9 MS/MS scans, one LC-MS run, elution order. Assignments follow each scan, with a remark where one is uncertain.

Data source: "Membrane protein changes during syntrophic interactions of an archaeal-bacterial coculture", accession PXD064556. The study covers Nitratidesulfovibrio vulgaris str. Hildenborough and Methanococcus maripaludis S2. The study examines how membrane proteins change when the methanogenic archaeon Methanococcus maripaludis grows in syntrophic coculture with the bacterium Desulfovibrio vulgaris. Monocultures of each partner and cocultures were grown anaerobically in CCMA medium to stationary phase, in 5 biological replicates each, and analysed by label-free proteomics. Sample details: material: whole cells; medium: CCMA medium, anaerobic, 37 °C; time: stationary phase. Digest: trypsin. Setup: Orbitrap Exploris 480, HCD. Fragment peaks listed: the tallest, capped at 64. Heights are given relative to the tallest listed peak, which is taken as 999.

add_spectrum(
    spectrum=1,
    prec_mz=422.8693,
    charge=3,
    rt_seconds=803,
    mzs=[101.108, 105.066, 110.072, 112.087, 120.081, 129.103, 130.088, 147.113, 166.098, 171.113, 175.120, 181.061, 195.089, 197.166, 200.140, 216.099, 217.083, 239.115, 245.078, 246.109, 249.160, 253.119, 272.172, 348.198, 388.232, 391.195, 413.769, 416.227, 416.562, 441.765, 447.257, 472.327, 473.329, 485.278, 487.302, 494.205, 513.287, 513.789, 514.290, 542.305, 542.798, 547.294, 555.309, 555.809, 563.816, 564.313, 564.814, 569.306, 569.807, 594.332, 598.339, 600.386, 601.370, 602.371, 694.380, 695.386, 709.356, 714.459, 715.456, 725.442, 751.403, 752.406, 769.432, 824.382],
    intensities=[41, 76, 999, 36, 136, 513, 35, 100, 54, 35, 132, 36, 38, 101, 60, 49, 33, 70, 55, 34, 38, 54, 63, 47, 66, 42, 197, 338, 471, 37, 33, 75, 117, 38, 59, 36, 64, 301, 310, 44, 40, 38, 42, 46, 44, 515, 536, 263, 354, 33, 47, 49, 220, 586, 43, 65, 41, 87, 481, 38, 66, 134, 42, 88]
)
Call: SQNLDDFDKGK - probable
Theoretical neutral mass: 1265.5888 Da
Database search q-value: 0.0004
Precursor neutral mass: 1265.586 Da
Peaks accounted for: 147.11: y1 +K | 447.26: y4 +DKG | 594.33: y5 +F | 709.36: y6 +D | 824.38: y7 +D | 216.10: b2 +SQ | 129.10: y1-H2O | 130.09: y1-NH3 | 101.11: imm K | 120.08: imm F

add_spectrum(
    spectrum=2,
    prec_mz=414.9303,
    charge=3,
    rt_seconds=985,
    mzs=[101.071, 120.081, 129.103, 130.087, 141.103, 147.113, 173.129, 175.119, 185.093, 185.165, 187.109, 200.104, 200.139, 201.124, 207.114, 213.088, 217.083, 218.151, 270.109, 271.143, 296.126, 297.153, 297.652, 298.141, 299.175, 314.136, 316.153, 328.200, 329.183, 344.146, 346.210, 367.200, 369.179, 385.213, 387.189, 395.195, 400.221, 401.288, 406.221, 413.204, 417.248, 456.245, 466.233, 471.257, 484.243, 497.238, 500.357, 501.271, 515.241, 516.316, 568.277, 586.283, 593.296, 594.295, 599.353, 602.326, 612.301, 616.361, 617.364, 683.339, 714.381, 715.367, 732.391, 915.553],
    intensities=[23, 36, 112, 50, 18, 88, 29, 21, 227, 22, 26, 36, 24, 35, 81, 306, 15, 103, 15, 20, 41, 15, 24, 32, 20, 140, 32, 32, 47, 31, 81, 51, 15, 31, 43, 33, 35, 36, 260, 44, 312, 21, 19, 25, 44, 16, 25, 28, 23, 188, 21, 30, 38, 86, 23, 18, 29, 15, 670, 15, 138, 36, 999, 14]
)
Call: no peptide assigned
Precursor neutral mass: 1241.769 Da

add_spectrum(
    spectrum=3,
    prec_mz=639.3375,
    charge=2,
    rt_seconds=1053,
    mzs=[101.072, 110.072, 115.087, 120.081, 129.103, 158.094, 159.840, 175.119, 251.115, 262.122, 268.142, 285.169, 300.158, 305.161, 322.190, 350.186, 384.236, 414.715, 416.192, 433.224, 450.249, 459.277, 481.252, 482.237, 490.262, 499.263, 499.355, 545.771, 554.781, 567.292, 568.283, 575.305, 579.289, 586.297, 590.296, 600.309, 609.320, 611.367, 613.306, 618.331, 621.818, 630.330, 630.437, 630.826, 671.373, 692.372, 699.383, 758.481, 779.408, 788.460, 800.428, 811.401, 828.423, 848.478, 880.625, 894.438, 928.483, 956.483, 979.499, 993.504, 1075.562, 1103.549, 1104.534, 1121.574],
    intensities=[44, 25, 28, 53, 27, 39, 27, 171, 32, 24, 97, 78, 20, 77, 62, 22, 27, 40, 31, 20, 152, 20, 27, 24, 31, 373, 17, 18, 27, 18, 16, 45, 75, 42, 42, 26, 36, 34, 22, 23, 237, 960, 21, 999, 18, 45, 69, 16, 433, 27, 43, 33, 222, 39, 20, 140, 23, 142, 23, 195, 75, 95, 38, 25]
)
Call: QRVDSIEQFR - confident
Theoretical neutral mass: 1276.6524 Da
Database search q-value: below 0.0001
Precursor neutral mass: 1276.660 Da
Peaks accounted for: 175.12: y1 +R | 322.19: y2 +F | 450.25: y3 +Q | 579.29: y4 +E | 692.37: y5 +I | 779.41: y6 +S | 894.44: y7 +D | 993.50: y8 +V | 575.31: y9^2 +R | 285.17: b2 +QR | 384.24: b3 +V | 499.26: b4 +D | 586.30: b5 +S | 699.38: b6 +I | 828.42: b7 +E | 414.72: b7^2 | 956.48: b8 +Q | 1103.55: b9 +F | 158.09: y1-NH3 | 305.16: y2-NH3 | 433.22: y3-NH3 | 268.14: b2-NH3 | 481.25: b4-H2O | 482.24: b4-NH3 | 568.28: b5-H2O | 811.40: b7-NH3 | 101.07: a1 | 800.43: a7 | 928.48: a8 | 1075.56: a9 | 630.33: p-H2O^2 | 630.83: p-NH3^2 | 120.08: imm F

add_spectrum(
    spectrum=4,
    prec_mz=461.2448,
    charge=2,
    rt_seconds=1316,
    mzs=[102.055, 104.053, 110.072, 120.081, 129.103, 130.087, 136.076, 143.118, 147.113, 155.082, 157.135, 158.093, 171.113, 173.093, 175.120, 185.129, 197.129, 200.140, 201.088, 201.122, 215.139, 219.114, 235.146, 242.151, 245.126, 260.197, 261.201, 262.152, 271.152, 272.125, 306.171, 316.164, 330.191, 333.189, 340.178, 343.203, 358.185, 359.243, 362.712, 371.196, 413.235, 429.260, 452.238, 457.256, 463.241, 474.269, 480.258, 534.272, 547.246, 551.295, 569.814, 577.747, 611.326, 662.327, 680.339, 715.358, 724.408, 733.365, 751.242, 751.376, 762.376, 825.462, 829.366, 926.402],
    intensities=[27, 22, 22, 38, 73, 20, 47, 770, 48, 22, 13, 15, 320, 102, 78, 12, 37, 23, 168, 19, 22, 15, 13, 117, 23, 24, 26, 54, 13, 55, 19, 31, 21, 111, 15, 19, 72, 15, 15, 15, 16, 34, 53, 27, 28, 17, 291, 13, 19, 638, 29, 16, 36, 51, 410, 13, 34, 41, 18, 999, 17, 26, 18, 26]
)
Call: GIAEAFASR - confident
Theoretical neutral mass: 920.4716 Da
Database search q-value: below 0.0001
Precursor neutral mass: 920.475 Da
Peaks accounted for: 175.12: y1 +R | 262.15: y2 +S | 333.19: y3 +A | 480.26: y4 +F | 551.30: y5 +A | 680.34: y6 +E | 751.38: y7 +A | 171.11: b2 +GI | 242.15: b3 +A | 371.20: b4 +E | 158.09: y1-NH3 | 245.13: y2-NH3 | 316.16: y3-NH3 | 534.27: y5-NH3 | 662.33: y6-H2O | 733.37: y7-H2O | 143.12: a2 | 452.24: p-H2O^2 | 157.14: IA-CO internal | 173.09: AE-CO internal | 185.13: IA internal | 201.09: AE internal | 219.11: AF internal | 272.13: AEA internal | 102.06: imm E | 120.08: imm F

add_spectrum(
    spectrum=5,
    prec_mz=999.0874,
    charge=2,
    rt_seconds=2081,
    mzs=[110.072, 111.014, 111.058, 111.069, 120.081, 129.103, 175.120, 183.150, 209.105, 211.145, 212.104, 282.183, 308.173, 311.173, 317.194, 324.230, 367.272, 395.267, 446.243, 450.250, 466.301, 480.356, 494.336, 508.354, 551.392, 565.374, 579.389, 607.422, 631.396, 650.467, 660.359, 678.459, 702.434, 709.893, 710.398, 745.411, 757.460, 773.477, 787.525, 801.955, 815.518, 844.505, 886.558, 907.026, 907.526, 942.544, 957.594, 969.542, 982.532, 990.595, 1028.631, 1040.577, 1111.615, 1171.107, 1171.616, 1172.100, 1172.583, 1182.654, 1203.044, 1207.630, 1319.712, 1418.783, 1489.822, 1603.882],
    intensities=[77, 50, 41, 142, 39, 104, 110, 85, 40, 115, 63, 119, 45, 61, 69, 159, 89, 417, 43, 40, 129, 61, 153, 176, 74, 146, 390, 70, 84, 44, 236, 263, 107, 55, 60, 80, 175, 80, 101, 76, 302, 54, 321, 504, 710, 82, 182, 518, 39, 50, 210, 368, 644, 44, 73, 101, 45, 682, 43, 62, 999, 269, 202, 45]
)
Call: IAPLLAVHAAAPDVLVEAAR - confident
Theoretical neutral mass: 1996.1469 Da
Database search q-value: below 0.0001
Precursor neutral mass: 1996.160 Da
Peaks accounted for: 175.12: y1 +R | 317.19: y3 +AA | 446.24: y4 +E | 757.46: y7 +VLV | 969.54: y9 +PD | 1040.58: y10 +A | 1111.62: y11 +A | 1182.65: y12 +A | 1319.71: y13 +H | 660.36: y13^2 | 1418.78: y14 +V | 709.89: y14^2 | 1489.82: y15 +A | 745.41: y15^2 | 801.96: y16^2 +L | 907.03: y18^2 +PL | 942.54: y19^2 +A | 282.18: b3 +IAP | 395.27: b4 +L | 508.35: b5 +L | 579.39: b6 +A | 678.46: b7 +V | 815.52: b8 +H | 886.56: b9 +A | 957.59: b10 +A | 1028.63: b11 +A | 367.27: a4 | 480.36: a5 | 551.39: a6 | 650.47: a7 | 787.53: a8 | 183.15: PL-CO internal | 209.11: HA internal | 211.15: PL internal | 308.17: AVH internal | 311.17: AAAP internal | 324.23: PLL internal | 494.34: PLLAV internal | 631.40: PLLAVH internal | 110.07: imm H | 710.40: y14^2 13C | 907.53: y18^2 13C

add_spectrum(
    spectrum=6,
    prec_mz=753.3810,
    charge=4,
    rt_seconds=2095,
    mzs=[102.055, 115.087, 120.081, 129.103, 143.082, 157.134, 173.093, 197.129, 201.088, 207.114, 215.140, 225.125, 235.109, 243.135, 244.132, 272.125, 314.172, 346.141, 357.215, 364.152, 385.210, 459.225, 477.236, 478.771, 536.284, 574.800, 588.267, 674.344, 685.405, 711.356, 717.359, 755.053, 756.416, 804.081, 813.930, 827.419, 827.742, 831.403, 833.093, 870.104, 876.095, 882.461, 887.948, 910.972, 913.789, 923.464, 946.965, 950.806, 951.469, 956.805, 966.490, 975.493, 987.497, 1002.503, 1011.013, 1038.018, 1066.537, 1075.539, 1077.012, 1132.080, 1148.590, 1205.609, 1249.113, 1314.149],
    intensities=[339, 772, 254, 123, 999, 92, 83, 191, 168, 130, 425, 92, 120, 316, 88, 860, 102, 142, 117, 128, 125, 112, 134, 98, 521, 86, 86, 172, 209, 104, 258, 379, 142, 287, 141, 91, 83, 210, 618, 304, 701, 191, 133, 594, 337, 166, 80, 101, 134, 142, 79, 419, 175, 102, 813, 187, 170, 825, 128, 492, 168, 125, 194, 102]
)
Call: AAEIESFLEAEGHDVLLDDRDERPGVK - confident
Theoretical neutral mass: 3009.4680 Da
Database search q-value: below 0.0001
Precursor neutral mass: 3009.495 Da
Peaks accounted for: 685.41: y6 | 478.77: y8^2 +RD | 536.28: y9^2 +D | 756.42: y13^2 | 813.93: y14^2 +D | 882.46: y15^2 +H | 910.97: y16^2 +G | 975.49: y17^2 +E | 1011.01: y18^2 +A | 674.34: y18^3 | 1075.54: y19^2 +E | 717.36: y19^3 | 1132.08: y20^2 +L | 755.05: y20^3 | 1205.61: y21^2 +F | 804.08: y21^3 | 833.09: y22^3 +S | 876.10: y23^3 +E | 913.79: y24^3 +I | 956.81: y25^3 +E | 143.08: b2 +AA | 272.13: b3 +E | 385.21: b4 +I | 129.10: y1-H2O | 966.49: y17-H2O^2 | 1002.50: y18-NH3^2 | 1066.54: y19-H2O^2 | 115.09: a2 | 244.13: a3 | 357.22: a4 | 173.09: AE-CO internal | 201.09: AE internal | 207.11: SF-CO internal | 215.14: EI-CO internal | 225.13: EI-H2O internal | 235.11: SF internal | 243.14: EI internal | 314.17: AEI internal | 346.14: ESF-H2O internal | 364.15: ESF internal | 477.24: IESF internal | 102.06: imm E | 120.08: imm F

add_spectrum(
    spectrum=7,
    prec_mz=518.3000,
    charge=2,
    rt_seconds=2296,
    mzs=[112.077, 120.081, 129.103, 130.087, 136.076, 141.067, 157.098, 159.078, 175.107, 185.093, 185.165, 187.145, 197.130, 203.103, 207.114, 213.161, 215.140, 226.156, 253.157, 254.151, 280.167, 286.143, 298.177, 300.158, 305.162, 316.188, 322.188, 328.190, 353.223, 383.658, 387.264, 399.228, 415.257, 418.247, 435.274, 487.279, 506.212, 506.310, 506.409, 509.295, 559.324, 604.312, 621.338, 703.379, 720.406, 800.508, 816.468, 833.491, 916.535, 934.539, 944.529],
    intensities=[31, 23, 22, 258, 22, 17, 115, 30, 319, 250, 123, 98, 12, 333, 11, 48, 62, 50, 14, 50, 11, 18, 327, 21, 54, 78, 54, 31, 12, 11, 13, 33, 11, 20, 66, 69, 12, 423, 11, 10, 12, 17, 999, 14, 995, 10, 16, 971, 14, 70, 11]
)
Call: TTLVDALFR - confident
Theoretical neutral mass: 1034.5760 Da
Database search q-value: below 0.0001
Precursor neutral mass: 1034.585 Da
Peaks accounted for: 322.19: y2 +FR | 435.27: y3 +L | 506.31: y4 +A | 621.34: y5 +D | 720.41: y6 +V | 833.49: y7 +L | 934.54: y8 +T | 203.10: b2 +TT | 316.19: b3 +L | 415.26: b4 +V | 305.16: y2-NH3 | 418.25: y3-NH3 | 604.31: y5-NH3 | 703.38: y6-NH3 | 816.47: y7-NH3 | 916.54: y8-H2O | 185.09: b2-H2O | 298.18: b3-H2O | 175.11: a2 | 387.26: a4 | 509.30: p-H2O^2 | 185.17: LV-CO internal | 187.15: TL-CO internal | 197.13: TL-H2O internal | 213.16: LV internal | 215.14: TL internal | 286.14: VDA internal | 300.16: DAL internal | 328.19: LVD internal | 399.23: LVDA internal | 120.08: imm F

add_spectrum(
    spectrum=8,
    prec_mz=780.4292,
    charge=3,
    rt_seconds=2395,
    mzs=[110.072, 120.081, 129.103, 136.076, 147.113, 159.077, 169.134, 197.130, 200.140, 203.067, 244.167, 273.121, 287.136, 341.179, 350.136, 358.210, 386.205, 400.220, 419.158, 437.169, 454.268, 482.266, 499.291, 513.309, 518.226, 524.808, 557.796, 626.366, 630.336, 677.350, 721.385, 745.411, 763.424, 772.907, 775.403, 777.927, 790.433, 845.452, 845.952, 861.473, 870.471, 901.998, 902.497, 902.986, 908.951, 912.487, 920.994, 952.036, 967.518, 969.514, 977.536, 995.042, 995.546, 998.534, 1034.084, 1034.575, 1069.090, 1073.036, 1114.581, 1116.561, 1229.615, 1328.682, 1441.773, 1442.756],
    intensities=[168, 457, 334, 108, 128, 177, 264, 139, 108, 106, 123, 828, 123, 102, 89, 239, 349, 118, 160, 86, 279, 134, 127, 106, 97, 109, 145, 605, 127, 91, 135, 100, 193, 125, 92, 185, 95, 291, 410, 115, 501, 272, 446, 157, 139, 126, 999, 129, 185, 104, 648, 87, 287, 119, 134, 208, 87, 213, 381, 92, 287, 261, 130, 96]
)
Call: TGNLLTGQLLVDFGFHPREPK - confident
Theoretical neutral mass: 2338.2434 Da
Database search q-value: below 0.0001
Precursor neutral mass: 2338.266 Da
Peaks accounted for: 147.11: y1 +K | 244.17: y2 +P | 626.37: y5 +PRE | 763.42: y6 +H | 967.52: y8 +GF | 1114.58: y9 +F | 557.80: y9^2 | 1229.62: y10 +D | 1328.68: y11 +V | 1441.77: y12 +L | 721.39: y12^2 | 777.93: y13^2 +L | 870.47: y15^2 +GQ | 920.99: y16^2 +T | 977.54: y17^2 +L | 1034.08: y18^2 +L | 159.08: b2 +TG | 273.12: b3 +N | 386.21: b4 +L | 499.29: b5 +L | 129.10: y1-H2O | 745.41: y6-H2O | 912.49: y16-NH3^2 | 482.27: b5-NH3 | 358.21: a4 | 287.14: TGQ internal | 400.22: LTGQ internal | 110.07: imm H | 120.08: imm F

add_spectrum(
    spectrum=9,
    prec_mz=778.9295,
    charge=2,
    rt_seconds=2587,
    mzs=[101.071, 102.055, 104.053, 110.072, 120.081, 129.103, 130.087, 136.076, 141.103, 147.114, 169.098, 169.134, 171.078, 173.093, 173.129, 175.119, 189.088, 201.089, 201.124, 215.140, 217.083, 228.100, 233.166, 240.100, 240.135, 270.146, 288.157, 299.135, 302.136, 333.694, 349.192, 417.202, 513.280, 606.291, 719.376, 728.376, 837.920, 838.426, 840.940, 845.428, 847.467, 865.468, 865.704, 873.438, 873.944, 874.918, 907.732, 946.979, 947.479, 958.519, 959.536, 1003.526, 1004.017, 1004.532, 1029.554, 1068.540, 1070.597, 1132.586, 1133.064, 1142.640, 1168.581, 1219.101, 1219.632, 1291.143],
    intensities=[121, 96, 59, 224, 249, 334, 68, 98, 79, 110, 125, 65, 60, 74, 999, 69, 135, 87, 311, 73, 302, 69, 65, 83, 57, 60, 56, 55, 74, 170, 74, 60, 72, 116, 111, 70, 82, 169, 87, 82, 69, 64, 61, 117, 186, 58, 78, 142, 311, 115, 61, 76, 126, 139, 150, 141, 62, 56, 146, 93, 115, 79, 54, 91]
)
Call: AETLLALDAAWVAGR - probable
Theoretical neutral mass: 1555.8358 Da
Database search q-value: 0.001
Precursor neutral mass: 1555.844 Da
Peaks accounted for: 175.12: y1 +R | 845.43: y8 | 958.52: y9 +L | 1029.55: y10 +A | 1142.64: y11 +L | 201.09: b2 +AE | 302.14: b3 +T | 173.09: a2 | 102.06: imm E
Probable second peptide in the scan: TVSELGSTAEEIFAGYHDVQQKLGAEAMK, 4+, precursor 778.14. Ions: 147.11: y1 | 201.12: b2 | 288.16: b3 | 349.19: y3 | 417.20: b4 | 719.38: y7